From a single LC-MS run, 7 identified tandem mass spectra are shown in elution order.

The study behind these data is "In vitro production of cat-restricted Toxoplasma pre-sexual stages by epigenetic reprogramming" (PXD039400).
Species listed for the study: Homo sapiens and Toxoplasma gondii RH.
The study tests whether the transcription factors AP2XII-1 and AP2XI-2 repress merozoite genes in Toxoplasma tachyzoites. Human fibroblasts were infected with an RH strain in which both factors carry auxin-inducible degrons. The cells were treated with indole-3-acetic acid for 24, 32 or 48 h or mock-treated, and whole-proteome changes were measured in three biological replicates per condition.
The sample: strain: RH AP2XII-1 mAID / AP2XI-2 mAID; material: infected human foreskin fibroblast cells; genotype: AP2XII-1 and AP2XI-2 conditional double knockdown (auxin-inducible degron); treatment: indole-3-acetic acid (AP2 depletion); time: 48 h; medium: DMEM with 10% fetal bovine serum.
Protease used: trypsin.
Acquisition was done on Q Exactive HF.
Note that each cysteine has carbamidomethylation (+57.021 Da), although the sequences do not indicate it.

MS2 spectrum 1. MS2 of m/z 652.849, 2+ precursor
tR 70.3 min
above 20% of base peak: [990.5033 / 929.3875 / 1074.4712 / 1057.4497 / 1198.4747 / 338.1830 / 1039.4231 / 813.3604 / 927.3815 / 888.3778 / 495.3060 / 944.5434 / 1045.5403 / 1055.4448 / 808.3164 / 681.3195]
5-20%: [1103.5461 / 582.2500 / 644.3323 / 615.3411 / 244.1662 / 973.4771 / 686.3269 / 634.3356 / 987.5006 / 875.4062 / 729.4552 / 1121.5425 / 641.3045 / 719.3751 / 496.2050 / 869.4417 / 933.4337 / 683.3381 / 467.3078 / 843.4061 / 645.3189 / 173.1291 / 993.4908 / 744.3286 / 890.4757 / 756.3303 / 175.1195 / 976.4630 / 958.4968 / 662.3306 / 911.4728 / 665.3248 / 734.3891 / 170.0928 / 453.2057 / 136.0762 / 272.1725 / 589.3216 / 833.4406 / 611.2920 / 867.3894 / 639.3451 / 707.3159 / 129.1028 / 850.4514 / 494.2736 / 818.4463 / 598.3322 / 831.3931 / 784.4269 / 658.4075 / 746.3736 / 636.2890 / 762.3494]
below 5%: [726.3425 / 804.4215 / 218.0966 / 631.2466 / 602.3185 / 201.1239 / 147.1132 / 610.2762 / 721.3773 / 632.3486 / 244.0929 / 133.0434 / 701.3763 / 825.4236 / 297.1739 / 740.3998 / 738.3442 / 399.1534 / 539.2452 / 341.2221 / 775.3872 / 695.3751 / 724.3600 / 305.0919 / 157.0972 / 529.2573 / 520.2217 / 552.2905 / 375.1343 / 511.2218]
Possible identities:
#1 SLCGSAATTLVPK [high]
PTMs: only the fixed ones
Theoretical neutral mass: 1303.6806 Da
Intensity explained: 8%
Fragment assignments:
944.5434: y10
644.3323: prec-NH3(2+)
244.1662: y2
729.4552: y7
173.1291: a2
129.1028: y1-H2O
201.1239: b2
147.1132: y1
133.0434: immonium C(cam)

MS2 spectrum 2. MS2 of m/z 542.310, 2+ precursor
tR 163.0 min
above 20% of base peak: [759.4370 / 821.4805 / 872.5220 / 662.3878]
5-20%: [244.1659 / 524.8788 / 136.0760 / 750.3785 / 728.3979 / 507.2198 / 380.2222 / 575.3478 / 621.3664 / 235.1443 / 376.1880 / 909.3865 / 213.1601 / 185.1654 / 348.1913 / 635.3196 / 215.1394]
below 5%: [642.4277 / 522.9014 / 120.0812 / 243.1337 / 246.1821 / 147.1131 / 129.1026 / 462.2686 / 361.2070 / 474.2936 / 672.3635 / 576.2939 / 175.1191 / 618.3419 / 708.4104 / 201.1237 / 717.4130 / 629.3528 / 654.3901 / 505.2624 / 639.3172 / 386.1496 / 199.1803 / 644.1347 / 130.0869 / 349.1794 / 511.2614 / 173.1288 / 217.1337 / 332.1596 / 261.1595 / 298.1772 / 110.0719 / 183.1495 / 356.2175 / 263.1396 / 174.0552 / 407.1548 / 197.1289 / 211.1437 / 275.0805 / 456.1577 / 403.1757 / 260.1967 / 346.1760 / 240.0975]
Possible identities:
#1 VYSLFIDVK [very high]
PTMs: none
Theoretical neutral mass: 1082.6012 Da
Intensity explained: 20%
Fragment assignments:
821.4805: y7
136.0760: immonium Y
621.3664: y5
235.1443: a2
120.0812: immonium F
246.1821: y2
147.1131: y1
129.1026: y1-H2O
361.2070: y3
474.2936: y4
130.0869: y1-NH3
332.1596: b3-H2O
263.1396: b2

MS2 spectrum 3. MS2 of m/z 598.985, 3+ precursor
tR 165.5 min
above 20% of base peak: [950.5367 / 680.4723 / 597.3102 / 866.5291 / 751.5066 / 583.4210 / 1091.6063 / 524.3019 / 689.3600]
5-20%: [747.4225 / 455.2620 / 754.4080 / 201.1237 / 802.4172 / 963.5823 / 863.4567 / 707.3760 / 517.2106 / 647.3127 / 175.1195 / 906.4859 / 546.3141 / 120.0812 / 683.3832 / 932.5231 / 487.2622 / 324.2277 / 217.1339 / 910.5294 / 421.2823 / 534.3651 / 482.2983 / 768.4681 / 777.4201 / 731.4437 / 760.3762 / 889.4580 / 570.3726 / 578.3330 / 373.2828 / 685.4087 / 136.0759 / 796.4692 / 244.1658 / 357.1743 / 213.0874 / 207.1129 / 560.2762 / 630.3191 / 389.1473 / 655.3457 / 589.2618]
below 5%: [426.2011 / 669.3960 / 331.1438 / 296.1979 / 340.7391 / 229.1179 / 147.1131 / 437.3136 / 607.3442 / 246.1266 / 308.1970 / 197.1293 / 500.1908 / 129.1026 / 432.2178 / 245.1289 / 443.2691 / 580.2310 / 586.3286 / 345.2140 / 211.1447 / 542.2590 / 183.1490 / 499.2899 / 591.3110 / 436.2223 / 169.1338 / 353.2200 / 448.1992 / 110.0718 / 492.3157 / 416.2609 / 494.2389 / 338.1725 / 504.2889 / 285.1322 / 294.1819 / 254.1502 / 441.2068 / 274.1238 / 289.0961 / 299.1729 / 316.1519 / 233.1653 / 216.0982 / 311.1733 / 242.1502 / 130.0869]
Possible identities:
#1 DIQCLDSPDAPPILLK [very high]
PTMs: only the fixed ones
Theoretical neutral mass: 1793.9233 Da
Intensity explained: 31%
Fragment assignments:
680.4723: y6
866.5291: y8
751.5066: y7
583.4210: y5
201.1237: a2
963.5823: y9
517.2106: b4
324.2277: internal-PIL
421.2823: internal-PPIL
534.3651: internal-PPILL
482.2983: y9(2+)
373.2828: y3
357.1743: b3
389.1473: internal-CLD
340.7391: y6(2+)
229.1179: b2
147.1131: y1
437.3136: internal-PILL
308.1970: internal-PPI
500.1908: b4-NH3
129.1026: y1-H2O
591.3110: internal-PDAPPI
316.1519: internal-LDS
130.0869: y1-NH3

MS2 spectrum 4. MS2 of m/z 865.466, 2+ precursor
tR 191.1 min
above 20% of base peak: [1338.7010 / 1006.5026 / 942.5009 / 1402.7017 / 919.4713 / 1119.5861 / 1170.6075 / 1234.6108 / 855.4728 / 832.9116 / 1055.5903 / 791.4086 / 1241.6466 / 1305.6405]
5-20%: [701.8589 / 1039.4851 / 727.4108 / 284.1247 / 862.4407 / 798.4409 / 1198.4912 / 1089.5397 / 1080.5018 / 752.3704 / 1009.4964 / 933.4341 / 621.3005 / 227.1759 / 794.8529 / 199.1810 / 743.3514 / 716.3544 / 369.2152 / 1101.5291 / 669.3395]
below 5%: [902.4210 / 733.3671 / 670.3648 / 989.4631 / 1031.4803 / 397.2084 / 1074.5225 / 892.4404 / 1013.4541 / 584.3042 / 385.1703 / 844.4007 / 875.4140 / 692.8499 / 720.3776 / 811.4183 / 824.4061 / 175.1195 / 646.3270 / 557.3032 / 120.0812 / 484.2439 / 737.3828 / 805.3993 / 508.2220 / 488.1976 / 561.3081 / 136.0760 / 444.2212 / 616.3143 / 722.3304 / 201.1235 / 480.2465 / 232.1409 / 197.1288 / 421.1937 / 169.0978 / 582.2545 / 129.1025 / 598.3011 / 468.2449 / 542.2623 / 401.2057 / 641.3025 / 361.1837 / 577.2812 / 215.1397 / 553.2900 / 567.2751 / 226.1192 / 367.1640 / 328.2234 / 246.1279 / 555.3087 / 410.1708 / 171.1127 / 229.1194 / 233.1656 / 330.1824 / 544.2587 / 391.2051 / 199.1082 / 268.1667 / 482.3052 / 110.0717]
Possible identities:
#1 LLTPADLSGAGLLM(+15.99)EGR [very high]
PTMs: oxidation on M14
Theoretical neutral mass: 1728.9080 Da
Intensity explained: 75%
Fragment assignments:
1338.7010: y14-CH4SO
1006.5026: y10
942.5009: y10-CH4SO
1402.7017: y14
919.4713: y9
1119.5861: y11
1170.6075: y12-CH4SO
1234.6108: y12
855.4728: y9-CH4SO
1055.5903: y11-CH4SO
791.4086: y7
1241.6466: y13-CH4SO
1305.6405: y13
701.8589: y14(2+)
727.4108: y7-CH4SO
284.1247: internal-PAD
862.4407: y8
621.3005: y5
227.1759: b2
199.1810: a2
397.2084: internal-PADL
385.1703: internal-TPAD
692.8499: y14-H2O(2+)
175.1195: y1
557.3032: y5-CH4SO
484.2439: internal-PADLS
508.2220: y4
444.2212: y4-CH4SO
201.1235: internal-LS
232.1409: y2
197.1288: internal-LT-H2O
169.0978: internal-PA
361.1837: y3
215.1397: internal-LT
328.2234: b3
171.1127: internal-GL
229.1194: internal-DL
199.1082: internal-TP

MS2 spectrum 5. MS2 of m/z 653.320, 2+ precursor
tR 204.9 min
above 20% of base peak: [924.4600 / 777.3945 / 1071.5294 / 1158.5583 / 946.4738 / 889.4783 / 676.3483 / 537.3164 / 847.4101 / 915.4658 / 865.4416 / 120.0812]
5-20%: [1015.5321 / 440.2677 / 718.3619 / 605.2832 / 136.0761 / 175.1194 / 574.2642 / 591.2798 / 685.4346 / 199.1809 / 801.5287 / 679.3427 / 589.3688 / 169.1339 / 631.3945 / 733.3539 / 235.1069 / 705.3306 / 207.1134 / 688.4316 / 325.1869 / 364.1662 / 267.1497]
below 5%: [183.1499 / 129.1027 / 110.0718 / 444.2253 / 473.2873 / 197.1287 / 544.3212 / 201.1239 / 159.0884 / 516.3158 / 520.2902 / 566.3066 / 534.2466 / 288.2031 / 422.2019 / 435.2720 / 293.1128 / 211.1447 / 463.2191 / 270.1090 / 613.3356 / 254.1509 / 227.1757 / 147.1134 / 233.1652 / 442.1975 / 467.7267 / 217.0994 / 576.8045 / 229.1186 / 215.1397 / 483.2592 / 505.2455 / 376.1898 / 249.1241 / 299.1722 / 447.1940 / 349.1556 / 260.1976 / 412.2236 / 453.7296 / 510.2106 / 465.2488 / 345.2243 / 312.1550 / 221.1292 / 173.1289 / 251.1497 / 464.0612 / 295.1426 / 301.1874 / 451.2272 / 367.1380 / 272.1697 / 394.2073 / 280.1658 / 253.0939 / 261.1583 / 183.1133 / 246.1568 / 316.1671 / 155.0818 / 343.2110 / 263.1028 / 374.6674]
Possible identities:
#1 FSFFTCEVLR [very high]
PTMs: only the fixed ones
Theoretical neutral mass: 1304.6223 Da
Intensity explained: 48%
Fragment assignments:
924.4600: y7
777.3945: y6
1071.5294: y8
1158.5583: y9
676.3483: y5
120.0812: immonium F
175.1194: y1
235.1069: b2
207.1134: a2
364.1662: b3-H2O
267.1497: internal-FF-CO
201.1239: internal-EV-CO
516.3158: y4
288.2031: y2
217.0994: b2-H2O
229.1186: internal-EV
249.1241: internal-FT
453.7296: y7-H2O(2+)
221.1292: internal-FT-CO
295.1426: internal-FF

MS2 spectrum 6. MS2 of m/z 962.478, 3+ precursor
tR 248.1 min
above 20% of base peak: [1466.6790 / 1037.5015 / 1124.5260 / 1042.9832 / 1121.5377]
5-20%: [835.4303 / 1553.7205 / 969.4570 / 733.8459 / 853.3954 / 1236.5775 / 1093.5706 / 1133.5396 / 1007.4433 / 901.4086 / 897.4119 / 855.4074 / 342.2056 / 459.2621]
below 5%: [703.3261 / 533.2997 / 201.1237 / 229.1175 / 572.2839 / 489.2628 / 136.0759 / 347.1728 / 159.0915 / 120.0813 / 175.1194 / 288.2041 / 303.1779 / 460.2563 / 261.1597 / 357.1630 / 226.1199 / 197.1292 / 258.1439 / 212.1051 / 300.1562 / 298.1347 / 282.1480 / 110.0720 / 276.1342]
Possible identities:
#1 DIIFAQLFGAANASPSASSPSPCHGVAGR [high]
PTMs: only the fixed ones
Theoretical neutral mass: 2884.3926 Da
Intensity explained: 70%
Fragment assignments:
1466.6790: y15
1037.5015: y10
1124.5260: y11
1042.9832: y22(2+)
1553.7205: y16
969.4570: y21(2+)
733.8459: y15(2+)
853.3954: y8
342.2056: b3
459.2621: y5
201.1237: a2
229.1175: b2
489.2628: b4
347.1728: internal-FAQ
120.0813: immonium F
175.1194: y1
303.1779: y3
460.2563: internal-IFAQ
261.1597: internal-IF
110.0720: immonium H
276.1342: internal-FGA

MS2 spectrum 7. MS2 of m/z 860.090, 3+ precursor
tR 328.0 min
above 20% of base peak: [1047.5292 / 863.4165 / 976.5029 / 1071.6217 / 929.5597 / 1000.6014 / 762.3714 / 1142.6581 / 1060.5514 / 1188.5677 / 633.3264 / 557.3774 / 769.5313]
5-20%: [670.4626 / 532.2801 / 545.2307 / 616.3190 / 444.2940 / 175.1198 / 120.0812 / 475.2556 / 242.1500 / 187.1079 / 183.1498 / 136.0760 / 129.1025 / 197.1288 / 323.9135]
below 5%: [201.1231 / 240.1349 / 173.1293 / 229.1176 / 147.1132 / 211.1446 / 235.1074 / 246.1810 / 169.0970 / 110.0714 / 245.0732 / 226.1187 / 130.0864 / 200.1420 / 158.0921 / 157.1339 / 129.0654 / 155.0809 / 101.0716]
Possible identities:
#1 GDAHAGEHQADEAFAAACVLLGLVR [high]
PTMs: only the fixed ones
Theoretical neutral mass: 2577.2394 Da
Intensity explained: 26%
Fragment assignments:
929.5597: y8
1000.6014: y9
557.3774: y5
769.5313: y7
670.4626: y6
444.2940: y4
175.1198: y1
120.0812: immonium F
110.0714: immonium H
158.0921: y1-NH3
129.0654: internal-AG
101.0716: immonium Q